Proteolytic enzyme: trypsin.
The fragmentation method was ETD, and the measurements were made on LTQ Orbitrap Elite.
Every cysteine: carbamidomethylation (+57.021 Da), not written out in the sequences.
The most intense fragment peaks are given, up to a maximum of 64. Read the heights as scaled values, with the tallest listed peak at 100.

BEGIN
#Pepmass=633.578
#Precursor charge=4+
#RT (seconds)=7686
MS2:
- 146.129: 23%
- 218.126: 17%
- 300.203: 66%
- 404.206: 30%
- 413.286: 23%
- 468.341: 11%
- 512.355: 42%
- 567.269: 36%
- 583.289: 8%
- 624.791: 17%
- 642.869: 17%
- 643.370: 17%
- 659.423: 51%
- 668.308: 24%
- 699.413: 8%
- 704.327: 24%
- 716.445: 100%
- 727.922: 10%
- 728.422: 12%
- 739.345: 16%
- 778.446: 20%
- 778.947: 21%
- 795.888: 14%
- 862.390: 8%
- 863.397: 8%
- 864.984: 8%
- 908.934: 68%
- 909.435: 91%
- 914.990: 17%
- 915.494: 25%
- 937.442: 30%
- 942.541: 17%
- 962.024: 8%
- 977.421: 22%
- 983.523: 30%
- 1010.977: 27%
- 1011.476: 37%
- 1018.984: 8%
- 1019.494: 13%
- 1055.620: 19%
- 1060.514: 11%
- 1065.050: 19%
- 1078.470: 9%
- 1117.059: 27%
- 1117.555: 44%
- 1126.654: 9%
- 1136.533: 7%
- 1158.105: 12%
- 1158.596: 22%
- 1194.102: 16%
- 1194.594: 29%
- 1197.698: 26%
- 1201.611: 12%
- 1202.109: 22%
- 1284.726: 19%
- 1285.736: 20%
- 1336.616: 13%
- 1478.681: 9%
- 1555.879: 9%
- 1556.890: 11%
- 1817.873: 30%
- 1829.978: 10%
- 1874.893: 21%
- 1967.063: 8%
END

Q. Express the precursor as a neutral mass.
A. Multiplying (m/z − 1.00728) by 4 gives a neutral mass of 2530.283 Da.

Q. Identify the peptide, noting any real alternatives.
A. KGPLVFGEPIAASLGTDGTHYWSK (confidence 99%)

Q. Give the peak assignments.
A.
c1+ 146.129
z2+ 218.126
c3+ 300.203
z3+ 404.206
c4+ 413.286
c5+ 512.355
z4+ 567.269
y4+ 583.289
z11++ 624.791
c13++ 642.869
c13++ 13C 643.370
c6+ 659.423
z12++ 668.308
c14++ 699.413
z5+ 704.327
c7+ 716.445
c15++ 727.922
c15++ 13C 728.422
z14++ 739.345
c16++ 778.446
c16++ 13C 778.947
z15++ 795.888
z7+ 862.390
z7+ 13C 863.397
z17++ 908.934
z17++ 13C 909.435
c19++ 914.990
c19++ 13C 915.494
z18++ 937.442
c9+ 942.541
z8+ 977.421
c20++ 983.523
z19++ 1010.977
z19++ 13C 1011.476
c10+ 1055.620
z20++ 1060.514
c21++ 1065.050
z9+ 1078.470
z21++ 1117.059
z21++ 13C 1117.555
c11+ 1126.654
z23++ 1194.102
z23++ 13C 1194.594
c12+ 1197.698
c23++ 1201.611
c23++ 13C 1202.109
c13+ 1284.726
c13+ 13C 1285.736
z12+H+ 1336.616
z14+H+ 1478.681
c16+ 1555.879
c16+ 13C 1556.890
z17+H+ 1817.873
z18+H+ 1874.893

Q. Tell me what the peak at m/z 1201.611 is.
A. The ion at m/z 1201.611 is c23++, corresponding to the first 23 residues (KGPLVFGEPIAASLGTDGTHYWS), charge 2+.

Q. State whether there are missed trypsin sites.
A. 1, after K1.